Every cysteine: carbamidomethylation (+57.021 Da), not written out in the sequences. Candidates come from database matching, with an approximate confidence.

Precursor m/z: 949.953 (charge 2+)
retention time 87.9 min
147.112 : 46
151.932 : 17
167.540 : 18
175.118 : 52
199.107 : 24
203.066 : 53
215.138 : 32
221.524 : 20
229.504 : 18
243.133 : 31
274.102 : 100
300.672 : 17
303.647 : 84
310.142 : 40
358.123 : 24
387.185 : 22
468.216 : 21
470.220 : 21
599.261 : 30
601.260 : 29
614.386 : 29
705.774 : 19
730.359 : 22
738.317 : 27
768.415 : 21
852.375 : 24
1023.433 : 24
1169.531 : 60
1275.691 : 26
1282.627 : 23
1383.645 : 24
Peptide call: SDALETLGFLNHYQM[Dioxidation]K - 0.90
Elemental formula: C83H127N21O28S | Calculated mass: 1897.8880 Da | Bonds covered: 10 of 15 | Organism: Homo sapiens | Neutral mass: 1897.891 Da
Fragment assignments:
ion	m/z
y1	147.112
b2	203.066
internal-TL	215.138
internal-LE	243.133
b3	274.102
y2	310.142
b4	387.185
b6-18	599.261
y4	601.260
b7	730.359
y5	738.317
y9	1169.531
y10	1282.627
y11	1383.645

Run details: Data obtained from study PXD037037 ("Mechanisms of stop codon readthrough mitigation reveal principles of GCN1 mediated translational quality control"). Species listed for the study: Caenorhabditis elegans and Homo sapiens. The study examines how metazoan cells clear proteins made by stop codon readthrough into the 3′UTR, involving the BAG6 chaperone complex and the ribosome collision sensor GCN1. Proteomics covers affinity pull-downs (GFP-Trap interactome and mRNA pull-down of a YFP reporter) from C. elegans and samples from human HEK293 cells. The sample was digested using trypsin. Measured on Q Exactive HF (HCD).